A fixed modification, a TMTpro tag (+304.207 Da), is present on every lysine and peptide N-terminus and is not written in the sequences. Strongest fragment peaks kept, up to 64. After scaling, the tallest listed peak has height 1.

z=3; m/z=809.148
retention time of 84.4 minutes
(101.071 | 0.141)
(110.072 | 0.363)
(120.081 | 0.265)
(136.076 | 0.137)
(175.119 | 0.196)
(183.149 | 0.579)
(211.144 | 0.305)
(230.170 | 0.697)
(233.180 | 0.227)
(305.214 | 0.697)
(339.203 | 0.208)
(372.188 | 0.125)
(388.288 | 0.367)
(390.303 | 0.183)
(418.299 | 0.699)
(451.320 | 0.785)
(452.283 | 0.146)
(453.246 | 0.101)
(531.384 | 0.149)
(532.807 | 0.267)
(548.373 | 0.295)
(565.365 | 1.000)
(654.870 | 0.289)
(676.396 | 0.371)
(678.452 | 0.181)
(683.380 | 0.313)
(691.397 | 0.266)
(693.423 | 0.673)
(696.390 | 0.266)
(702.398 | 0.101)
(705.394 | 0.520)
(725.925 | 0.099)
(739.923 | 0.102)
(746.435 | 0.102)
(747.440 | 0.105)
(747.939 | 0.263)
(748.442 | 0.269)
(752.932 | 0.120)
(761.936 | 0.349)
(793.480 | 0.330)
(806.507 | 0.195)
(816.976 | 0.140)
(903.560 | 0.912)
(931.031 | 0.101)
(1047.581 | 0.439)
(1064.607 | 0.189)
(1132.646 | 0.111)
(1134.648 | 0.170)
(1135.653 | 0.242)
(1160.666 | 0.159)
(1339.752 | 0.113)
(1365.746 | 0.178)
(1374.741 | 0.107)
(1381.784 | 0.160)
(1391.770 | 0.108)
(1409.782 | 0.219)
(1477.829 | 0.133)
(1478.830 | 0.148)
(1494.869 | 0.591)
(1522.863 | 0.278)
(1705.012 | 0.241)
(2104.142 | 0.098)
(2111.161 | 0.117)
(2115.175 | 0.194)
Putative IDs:
1) LFLDRDLMTLPIQNK - 99%
Explained intensity: 66%
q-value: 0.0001
Protein: Ferrochelatase, mitochondrial (Fech, P22315)
Stretches of unproven order: R5-D6, L7-M8
Assigned peaks:
Q immonium: 101.071
F immonium: 120.081
internal-LP-CO: 183.149
internal-LP: 211.144
cleaved tag: 305.214
internal-PIQ: 339.203
a(1): 390.303
b(1): 418.299
y(1): 451.320
y(5)++: 452.283
internal-PIQN: 453.246
b(6)++: 532.807
b(2): 565.365
b(8)++: 654.870
y(3)-NH3: 676.396
b(3): 678.452
y(3): 693.423
b(9)-H2O++: 696.390
b(9)++: 705.394
b(10)-H2O++: 752.932
b(10)++: 761.936
b(4): 793.480
y(4): 806.507
y(11)++: 816.976
y(5): 903.560
b(13)++: 931.031
b(6)-NH3: 1047.581
b(6): 1064.607
b(7)-NH3: 1160.666
a(9): 1381.784
b(9)-H2O: 1391.770
b(9): 1409.782
a(10): 1494.869
b(10): 1522.863

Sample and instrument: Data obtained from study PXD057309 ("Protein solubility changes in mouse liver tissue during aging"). The material is from Mus musculus. Sample details: run type: fraction series; material: liver; fraction: 15. The peptides come from proteins digested with trypsin. Fragmentation by HCD; spectra measured on Orbitrap Exploris 480.